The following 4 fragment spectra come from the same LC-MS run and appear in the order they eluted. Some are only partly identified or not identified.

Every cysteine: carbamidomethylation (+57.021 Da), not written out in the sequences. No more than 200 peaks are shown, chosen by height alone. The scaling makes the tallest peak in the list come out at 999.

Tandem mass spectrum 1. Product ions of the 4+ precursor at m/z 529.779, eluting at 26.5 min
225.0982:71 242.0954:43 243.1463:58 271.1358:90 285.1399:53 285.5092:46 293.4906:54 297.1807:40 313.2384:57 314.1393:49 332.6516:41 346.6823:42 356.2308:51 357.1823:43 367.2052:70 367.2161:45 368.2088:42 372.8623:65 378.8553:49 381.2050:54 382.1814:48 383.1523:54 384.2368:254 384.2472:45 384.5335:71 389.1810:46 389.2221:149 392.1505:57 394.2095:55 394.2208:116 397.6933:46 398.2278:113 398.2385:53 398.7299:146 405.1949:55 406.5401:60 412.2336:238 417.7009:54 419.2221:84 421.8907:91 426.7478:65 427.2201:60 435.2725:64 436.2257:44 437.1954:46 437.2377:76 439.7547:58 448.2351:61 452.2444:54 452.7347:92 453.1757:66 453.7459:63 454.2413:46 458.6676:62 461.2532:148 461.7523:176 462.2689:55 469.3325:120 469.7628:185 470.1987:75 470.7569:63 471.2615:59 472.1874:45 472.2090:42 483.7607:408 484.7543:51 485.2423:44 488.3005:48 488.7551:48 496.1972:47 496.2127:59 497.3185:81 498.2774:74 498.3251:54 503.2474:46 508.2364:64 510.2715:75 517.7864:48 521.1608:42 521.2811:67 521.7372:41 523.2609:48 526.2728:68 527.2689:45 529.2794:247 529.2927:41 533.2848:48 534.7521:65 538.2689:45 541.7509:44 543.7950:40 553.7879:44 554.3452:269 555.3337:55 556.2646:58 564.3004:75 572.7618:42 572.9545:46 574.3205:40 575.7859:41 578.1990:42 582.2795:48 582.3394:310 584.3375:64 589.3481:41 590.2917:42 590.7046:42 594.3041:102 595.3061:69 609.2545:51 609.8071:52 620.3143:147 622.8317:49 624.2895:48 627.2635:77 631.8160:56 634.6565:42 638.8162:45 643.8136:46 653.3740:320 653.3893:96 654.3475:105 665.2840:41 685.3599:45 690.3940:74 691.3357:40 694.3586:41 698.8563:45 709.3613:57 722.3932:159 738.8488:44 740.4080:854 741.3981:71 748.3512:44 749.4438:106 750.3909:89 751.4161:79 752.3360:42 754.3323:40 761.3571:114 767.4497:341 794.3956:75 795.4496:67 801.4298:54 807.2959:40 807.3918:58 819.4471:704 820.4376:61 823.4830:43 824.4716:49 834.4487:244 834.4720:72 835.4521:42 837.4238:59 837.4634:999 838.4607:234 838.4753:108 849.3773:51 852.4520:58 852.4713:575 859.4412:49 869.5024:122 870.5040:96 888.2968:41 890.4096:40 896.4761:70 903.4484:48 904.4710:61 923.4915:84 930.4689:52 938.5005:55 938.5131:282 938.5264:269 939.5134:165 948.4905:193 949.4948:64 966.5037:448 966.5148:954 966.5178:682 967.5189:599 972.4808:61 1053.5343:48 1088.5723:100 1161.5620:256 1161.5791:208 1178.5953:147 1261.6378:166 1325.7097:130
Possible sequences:
- RLNLGAT(-18.01)SGNPDTPSAGIHGAK: low, 45%
- RLNLGATS(-18.01)GNPDTPSAGIHGAK: low, 40%
The site of the modification is ambiguous.
Neutral mass: 2115.087 Da
Assigned peaks (first sequence):
| m/z | ion |
|---|---|
| 412.2336 | y4+ |
| 582.3394 | y6+ +GI |
| 653.3740 | y7+ +A |
| 740.4080 | y8+ +S |
| 837.4634 | y9+ +P |
| 938.5005 | y10+ +T |
| 469.7628 | y10++ |
| 1053.5343 | y11+ +D |
| 527.2689 | y11++ |
| 384.2368 | b3+ +RLN |
| 497.3185 | b4+ +L |
| 554.3452 | b5+ +G |
| 795.4496 | b8+ +AT(-18.01)S |
| 398.2278 | b8++ |
| 852.4713 | b9+ +G |
| 966.5148 | b10+ +N |
| 483.7607 | b10++ |
| 1178.5953 | b12+ +PD |
| 394.2208 | y4-H2O+ |
| 722.3932 | y8-H2O+ |
| 819.4471 | y9-H2O+ |
| 820.4376 | y9-NH3+ |
| 367.2052 | b3-NH3+ |
| 389.2221 | b8-H2O++ |
| 1161.5620 | b12-NH3+ |
| 1261.6378 | b13-H2O+ |
| 631.8160 | b13-NH3++ |
| 767.4497 | a8+ |
| 824.4716 | a9+ |
| 938.5264 | a10+ |
| 398.2385 | int(LNLG) |
| 498.3251 | b4+ isotope |
| 838.4607 | y9+ isotope |
| 967.5189 | b10+ isotope |

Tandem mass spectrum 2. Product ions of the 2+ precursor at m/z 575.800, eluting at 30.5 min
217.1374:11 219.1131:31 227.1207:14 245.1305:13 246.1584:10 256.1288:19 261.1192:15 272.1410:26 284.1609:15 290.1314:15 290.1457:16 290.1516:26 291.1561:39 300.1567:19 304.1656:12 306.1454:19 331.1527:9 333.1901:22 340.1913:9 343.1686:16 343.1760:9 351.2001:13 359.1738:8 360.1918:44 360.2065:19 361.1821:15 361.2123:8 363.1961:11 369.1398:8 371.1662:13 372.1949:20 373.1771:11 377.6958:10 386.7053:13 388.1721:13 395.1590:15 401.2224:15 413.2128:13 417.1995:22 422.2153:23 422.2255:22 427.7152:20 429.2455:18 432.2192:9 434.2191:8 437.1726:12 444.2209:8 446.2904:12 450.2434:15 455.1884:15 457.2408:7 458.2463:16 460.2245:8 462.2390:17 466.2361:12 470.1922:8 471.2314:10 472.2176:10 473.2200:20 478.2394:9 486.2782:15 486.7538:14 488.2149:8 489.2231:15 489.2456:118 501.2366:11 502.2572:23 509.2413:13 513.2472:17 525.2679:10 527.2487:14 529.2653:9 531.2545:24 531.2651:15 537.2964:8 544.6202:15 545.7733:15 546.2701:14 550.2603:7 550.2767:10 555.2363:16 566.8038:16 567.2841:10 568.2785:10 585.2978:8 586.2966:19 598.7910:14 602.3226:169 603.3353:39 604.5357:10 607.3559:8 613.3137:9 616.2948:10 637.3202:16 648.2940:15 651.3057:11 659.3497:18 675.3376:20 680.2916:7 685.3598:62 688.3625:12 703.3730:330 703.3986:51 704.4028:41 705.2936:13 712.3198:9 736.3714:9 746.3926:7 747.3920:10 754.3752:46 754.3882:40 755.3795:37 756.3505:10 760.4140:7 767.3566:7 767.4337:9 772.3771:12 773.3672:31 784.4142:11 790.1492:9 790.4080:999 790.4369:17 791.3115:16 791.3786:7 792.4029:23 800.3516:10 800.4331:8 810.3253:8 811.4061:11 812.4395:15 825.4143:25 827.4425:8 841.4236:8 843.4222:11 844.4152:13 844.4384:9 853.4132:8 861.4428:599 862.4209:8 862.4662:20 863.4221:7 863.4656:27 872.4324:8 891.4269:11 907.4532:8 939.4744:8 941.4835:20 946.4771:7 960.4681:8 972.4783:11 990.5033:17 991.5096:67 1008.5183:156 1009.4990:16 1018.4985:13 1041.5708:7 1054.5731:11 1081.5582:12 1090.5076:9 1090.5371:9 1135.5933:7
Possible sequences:
- AAFASTLQ(+0.98)NAR: fairly high, 95%
Molecular formula: C49H79N15O17; Matched intensity: 60%; Cleavages seen: 8 of 10; Neutral mass: 1149.585 Da
Assigned peaks:
| m/z | ion |
|---|---|
| 246.1584 | y2+ +AR |
| 360.1918 | y3+ +N |
| 489.2456 | y4+ +Q(+0.98) |
| 602.3226 | y5+ +L |
| 703.3730 | y6+ +T |
| 790.4080 | y7+ +S |
| 861.4428 | y8+ +A |
| 1008.5183 | y9+ +F |
| 290.1516 | b3+ +AAF |
| 361.1821 | b4+ +A |
| 791.3786 | b8+ |
| 343.1686 | y3-NH3+ |
| 471.2314 | y4-H2O+ |
| 472.2176 | y4-NH3+ |
| 585.2978 | y5-NH3+ |
| 685.3598 | y6-H2O+ |
| 773.3672 | y7-NH3+ |
| 386.7053 | y7-H2O++ |
| 843.4222 | y8-H2O+ |
| 844.4152 | y8-NH3+ |
| 422.2153 | y8-H2O++ |
| 990.5033 | y9-H2O+ |
| 531.2651 | y10-H2O++ |
| 272.1410 | b3-H2O+ |
| 343.1760 | b4-H2O+ |
| 531.2545 | b6-H2O+ |
| 333.1901 | a4+ |
| 567.2841 | prec-NH3++ |
| 219.1131 | int(AF) |
| 306.1454 | int(FAS) |

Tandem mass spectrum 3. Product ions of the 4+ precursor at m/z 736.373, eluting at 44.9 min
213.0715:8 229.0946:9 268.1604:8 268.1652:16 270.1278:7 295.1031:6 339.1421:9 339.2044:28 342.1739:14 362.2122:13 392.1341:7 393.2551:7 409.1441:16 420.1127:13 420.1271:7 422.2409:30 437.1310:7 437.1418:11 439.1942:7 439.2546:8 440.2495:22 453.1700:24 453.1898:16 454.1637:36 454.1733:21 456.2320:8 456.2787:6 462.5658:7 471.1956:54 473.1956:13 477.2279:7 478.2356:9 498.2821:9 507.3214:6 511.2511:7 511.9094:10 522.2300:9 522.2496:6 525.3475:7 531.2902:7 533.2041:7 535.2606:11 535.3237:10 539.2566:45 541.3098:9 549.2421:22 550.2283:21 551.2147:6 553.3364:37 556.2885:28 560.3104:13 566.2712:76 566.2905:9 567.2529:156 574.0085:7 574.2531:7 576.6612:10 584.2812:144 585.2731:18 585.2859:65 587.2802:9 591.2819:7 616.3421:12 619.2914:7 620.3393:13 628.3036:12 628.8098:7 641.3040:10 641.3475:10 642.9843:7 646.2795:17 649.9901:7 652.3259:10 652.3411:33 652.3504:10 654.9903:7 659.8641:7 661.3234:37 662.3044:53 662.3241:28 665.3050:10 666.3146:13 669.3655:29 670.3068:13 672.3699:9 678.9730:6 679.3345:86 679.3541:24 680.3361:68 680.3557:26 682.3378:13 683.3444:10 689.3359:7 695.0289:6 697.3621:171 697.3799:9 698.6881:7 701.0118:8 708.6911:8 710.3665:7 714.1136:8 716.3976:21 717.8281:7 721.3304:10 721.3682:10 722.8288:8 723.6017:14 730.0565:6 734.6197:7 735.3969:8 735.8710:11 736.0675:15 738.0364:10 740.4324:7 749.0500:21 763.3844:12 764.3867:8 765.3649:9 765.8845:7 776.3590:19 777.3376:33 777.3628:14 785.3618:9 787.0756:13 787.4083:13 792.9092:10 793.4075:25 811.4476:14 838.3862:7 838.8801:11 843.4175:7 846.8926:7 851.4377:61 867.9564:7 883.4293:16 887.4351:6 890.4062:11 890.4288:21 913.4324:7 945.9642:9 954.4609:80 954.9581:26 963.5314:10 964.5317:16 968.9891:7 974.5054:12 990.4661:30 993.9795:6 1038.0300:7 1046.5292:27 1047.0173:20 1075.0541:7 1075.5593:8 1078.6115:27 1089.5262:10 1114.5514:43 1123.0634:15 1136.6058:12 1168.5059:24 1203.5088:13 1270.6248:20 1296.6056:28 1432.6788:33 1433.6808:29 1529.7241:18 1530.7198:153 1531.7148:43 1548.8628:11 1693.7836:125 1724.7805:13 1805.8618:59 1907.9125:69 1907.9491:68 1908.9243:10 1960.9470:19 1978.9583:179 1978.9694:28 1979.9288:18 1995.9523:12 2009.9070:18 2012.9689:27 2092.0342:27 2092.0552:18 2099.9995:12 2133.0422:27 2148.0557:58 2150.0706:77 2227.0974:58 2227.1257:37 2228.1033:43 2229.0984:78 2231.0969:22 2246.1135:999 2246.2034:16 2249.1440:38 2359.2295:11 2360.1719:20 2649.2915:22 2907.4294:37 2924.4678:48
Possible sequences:
- QNNNLIPGIATLYPHKYDIDANNQ(+0.98)SK: low, 40%
- QNNNLIPGIATLYPHKYDIDANN(+0.98)QSK: very low, 30%
- QNNNLIPGIATLYPHKYDIDAN(+0.98)NQSK: very low, 30%
The site of the modification is ambiguous.
Neutral mass: 2941.463 Da
Assigned peaks (first sequence):
| m/z | ion |
|---|---|
| 477.2279 | y4+ |
| 662.3044 | y6+ +AN |
| 777.3376 | y7+ +D |
| 890.4288 | y8+ +I |
| 1168.5059 | y10+ +YD |
| 1296.6056 | y11+ +K |
| 1530.7198 | y13+ +PH |
| 1693.7836 | y14+ +Y |
| 1907.9125 | y16+ +TL |
| 954.4609 | y16++ |
| 1978.9583 | y17+ +A |
| 2092.0342 | y18+ +I |
| 1046.5292 | y18++ |
| 2246.1135 | y20+ +PG |
| 787.0756 | y21+++ +I |
| 471.1956 | b4+ |
| 584.2812 | b5+ +L |
| 697.3621 | b6+ +I |
| 851.4377 | b8+ +PG |
| 964.5317 | b9+ +I |
| 1136.6058 | b11+ +AT |
| 574.2531 | y5-NH3+ |
| 838.3862 | y14-H2O++ |
| 838.8801 | y14-NH3++ |
| 1960.9470 | y17-H2O+ |
| 2229.0984 | y20-NH3+ |
| 1114.5514 | y20-H2O++ |
| 339.1421 | b3-H2O+ |
| 453.1898 | b4-H2O+ |
| 454.1637 | b4-NH3+ |
| 566.2712 | b5-H2O+ |
| 567.2529 | b5-NH3+ |
| 679.3541 | b6-H2O+ |
| 556.2885 | a5+ |
| 669.3655 | a6+ |
| 229.0946 | int(NN) |
| 268.1652 | int(IPG) |
| 339.2044 | int(PGIA) |
| 440.2495 | int(PGIAT) |
| 553.3364 | int(PGIATL) |
| 641.3040 | int(PHKYD) |
| 585.2859 | b5+ isotope |
| 787.4083 | y21+++ isotope |
| 954.9581 | y16++ isotope |
| 1531.7148 | y13+ isotope |
| 1908.9243 | y16+ isotope |

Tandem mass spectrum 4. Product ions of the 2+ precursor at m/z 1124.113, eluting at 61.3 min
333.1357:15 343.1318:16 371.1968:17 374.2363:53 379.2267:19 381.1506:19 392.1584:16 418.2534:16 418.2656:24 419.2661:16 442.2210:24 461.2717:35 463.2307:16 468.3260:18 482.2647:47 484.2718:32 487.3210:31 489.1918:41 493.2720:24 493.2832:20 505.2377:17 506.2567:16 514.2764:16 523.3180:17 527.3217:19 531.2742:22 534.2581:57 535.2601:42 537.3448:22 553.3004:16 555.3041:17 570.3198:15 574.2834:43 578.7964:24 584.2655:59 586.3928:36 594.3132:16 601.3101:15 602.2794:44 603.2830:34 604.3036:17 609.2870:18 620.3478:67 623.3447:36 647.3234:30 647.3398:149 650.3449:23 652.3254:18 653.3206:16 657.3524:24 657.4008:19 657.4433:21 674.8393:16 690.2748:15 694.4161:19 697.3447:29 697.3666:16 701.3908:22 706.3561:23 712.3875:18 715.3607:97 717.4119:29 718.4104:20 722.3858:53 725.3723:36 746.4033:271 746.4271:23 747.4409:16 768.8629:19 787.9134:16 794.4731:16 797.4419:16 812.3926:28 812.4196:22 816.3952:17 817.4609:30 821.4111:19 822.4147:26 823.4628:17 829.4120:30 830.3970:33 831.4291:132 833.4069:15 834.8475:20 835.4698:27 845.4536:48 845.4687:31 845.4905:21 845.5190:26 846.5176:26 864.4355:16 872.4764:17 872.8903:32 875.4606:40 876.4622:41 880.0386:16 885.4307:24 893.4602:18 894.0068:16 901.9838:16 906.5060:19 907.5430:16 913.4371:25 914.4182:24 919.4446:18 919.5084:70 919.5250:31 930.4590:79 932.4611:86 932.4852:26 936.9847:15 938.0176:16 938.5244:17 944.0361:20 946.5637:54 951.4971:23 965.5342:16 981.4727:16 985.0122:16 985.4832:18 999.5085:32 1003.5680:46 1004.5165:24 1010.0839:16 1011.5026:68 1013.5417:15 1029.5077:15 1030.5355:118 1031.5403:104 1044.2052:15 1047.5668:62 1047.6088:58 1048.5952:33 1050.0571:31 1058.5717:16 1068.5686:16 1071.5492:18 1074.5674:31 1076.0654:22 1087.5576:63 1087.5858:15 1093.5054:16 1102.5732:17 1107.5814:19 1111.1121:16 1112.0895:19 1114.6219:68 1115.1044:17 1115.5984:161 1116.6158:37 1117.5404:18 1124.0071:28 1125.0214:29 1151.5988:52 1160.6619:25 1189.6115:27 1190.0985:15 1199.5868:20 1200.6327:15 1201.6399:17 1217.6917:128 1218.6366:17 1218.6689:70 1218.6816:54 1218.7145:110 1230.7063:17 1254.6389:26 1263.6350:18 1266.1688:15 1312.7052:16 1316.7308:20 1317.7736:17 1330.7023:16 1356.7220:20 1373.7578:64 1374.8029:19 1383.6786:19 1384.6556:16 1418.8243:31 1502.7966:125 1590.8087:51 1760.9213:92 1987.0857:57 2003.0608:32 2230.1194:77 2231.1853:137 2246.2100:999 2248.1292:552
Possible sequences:
- SDASQLLNTVGLTTSTAVLGAVK as its M+1 isotope: low, 45%
- SDASQLLN(+0.98)TVGLTTSTAVLGAVK: very low, 10%
The 1 Da shift has two readings: isotope or deamidation.
Neutral mass: 2246.211 Da (M+1 peak)
Assigned peaks (first sequence):
| m/z | ion |
|---|---|
| 374.2363 | y4+ |
| 487.3210 | y5+ +L |
| 586.3928 | y6+ +V |
| 657.4433 | y7+ +A |
| 845.5190 | y9+ +ST |
| 946.5637 | y10+ +T |
| 1047.6088 | y11+ +T |
| 1217.6917 | y13+ +GL |
| 489.1918 | b5+ |
| 602.2794 | b6+ +L |
| 715.3607 | b7+ +L |
| 829.4120 | b8+ +N |
| 930.4590 | b9+ +T |
| 1029.5077 | b10+ +V |
| 343.1318 | b4-H2O+ |
| 584.2655 | b6-H2O+ |
| 697.3447 | b7-H2O+ |
| 812.3926 | b8-NH3+ |
| 913.4371 | b9-NH3+ |
| 1011.5026 | b10-H2O+ |
| 574.2834 | a6+ |
| 1114.6219 | prec-H2O++ |
| 1115.1044 | prec-NH3++ |
| 603.2830 | b6+ isotope |
| 846.5176 | y9+ isotope |
| 1115.5984 | prec-NH3++ isotope |

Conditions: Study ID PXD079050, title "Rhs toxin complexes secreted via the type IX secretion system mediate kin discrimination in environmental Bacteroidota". Sample origin: Chryseobacterium nematophagum. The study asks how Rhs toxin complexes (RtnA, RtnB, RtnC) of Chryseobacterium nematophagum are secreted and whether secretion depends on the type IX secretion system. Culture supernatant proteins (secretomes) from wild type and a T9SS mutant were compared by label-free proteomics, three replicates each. Overnight culture supernatants were filtered and proteins precipitated with TCA, then digested with trypsin by FASP. Peptides were run by nanoLC on a C18 Aurora column coupled to a timsTOF HT in DDA-PASEF mode. Sample conditions: material: culture supernatant (secreted proteins); genotype: wild type; time: overnight culture; extract: TCA precipitation. The protease used was trypsin. The instrument in this experiment was timsTOF HT.